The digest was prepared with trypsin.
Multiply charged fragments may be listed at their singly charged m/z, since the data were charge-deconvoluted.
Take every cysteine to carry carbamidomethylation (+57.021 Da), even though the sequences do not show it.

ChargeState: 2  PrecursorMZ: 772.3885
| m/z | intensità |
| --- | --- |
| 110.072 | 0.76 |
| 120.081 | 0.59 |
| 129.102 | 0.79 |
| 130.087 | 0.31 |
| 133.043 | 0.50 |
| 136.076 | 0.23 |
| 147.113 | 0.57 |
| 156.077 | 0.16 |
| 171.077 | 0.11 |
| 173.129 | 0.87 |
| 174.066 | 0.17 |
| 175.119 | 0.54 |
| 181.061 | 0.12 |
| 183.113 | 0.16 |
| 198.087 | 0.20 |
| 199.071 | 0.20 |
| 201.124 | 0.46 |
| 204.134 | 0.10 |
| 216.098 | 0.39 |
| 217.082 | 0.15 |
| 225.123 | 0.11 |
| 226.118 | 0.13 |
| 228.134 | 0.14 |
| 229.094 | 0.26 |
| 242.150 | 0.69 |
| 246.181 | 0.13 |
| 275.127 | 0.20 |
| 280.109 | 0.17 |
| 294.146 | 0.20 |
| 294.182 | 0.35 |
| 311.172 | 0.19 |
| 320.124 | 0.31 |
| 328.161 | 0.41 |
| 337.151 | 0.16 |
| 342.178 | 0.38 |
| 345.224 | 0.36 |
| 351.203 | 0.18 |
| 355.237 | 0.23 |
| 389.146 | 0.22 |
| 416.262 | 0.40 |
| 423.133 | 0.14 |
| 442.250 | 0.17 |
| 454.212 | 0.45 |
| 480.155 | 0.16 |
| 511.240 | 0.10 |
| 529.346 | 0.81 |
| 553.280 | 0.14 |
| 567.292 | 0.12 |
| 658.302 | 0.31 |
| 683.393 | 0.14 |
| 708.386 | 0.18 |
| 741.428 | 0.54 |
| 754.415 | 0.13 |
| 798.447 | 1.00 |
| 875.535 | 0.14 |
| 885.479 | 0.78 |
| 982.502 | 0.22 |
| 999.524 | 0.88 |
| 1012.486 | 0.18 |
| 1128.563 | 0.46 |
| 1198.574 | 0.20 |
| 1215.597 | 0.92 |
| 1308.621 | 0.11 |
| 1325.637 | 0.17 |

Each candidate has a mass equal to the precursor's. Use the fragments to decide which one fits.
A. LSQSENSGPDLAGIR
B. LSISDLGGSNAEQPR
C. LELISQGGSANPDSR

Answer: A

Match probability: 99%
Interpreted peaks: {"y1": 175.119, "y3": 345.224, "y4": 416.262, "y5": 529.346, "y7": 741.428, "y8": 798.447, "y9": 885.479, "y10": 999.524, "y11": 1128.563, "y12": 1215.597, "b2": 201.124, "y10-NH3": 982.502, "y12-NH3": 1198.574, "y13-H2O": 1325.637, "b2-H2O": 183.113, "b3-H2O": 311.172, "a2": 173.129, "int(SQ-H2O)": 198.087, "int(SE-H2O)": 199.071, "int(SQ)": 216.098, "int(SE)": 217.082, "int(LAG)": 242.150, "int(LAGI)": 355.237}